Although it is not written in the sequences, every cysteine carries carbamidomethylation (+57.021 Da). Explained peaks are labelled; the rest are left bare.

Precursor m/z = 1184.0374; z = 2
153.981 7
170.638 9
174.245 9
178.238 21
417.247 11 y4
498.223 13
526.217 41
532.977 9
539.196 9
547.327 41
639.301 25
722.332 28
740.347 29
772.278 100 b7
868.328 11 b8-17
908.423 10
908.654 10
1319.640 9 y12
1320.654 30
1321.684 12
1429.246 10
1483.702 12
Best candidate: (-17.03)-QTNDSNELYAEMTIDEIVNGK, 0.60
Observed mass: 2366.060 Da

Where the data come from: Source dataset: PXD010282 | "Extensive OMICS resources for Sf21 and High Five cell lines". The study's record names Spodoptera frugiperda and Trichoplusia ni. Protein digestion was performed with trypsin. Fragments with a clear isotope pattern were recalculated as singly charged ions.